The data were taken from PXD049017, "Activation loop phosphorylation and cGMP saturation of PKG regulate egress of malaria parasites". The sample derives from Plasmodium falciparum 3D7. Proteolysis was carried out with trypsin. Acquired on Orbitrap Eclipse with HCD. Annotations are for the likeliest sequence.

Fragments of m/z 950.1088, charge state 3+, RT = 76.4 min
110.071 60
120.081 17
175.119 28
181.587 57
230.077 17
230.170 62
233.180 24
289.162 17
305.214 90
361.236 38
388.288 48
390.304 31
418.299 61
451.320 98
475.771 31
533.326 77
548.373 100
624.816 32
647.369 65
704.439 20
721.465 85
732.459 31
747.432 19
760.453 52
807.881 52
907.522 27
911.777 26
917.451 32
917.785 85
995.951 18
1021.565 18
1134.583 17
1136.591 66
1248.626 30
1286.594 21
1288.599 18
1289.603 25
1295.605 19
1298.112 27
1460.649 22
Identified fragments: 451.320 -> y1 +K(tmtpro) | 721.465 -> y3 +NR | 361.236 -> y3++ | 475.771 -> y5++ +ND | 418.299 -> b1 +(tmtpro)-I | 533.326 -> b2 +D | 647.369 -> b3 +N | 760.453 -> b4 +L | 907.522 -> b5 +F | 1021.565 -> b6 +N | 1136.591 -> b7 +D | 704.439 -> y3-NH3 | 1134.583 -> y7-H3PO4 | 1248.626 -> y8-H3PO4 | 624.816 -> y8-H3PO4++ | 807.881 -> y11-H3PO4++ | 995.951 -> y14-H3PO4++ | 390.304 -> a1 | 732.459 -> a4 | 917.451 -> precursor-H3PO4+++ | 230.077 -> internal DN | 110.071 -> immonium H | 120.081 -> immonium F | 305.214 -> cleaved tag | 917.785 -> precursor-H3PO4+++ isotope
Peptide: (tmtpro)-IDNLFNDHNDNS(ph)DNDNRK(tmtpro) (99%)
Explained intensity: 69%
Bonds covered: 10 of 17
Protein match: Cell cycle associated protein, putative (PF3D7_1220300, Q8I5L0)
Location: 2080-2097
Taxon: Plasmodium falciparum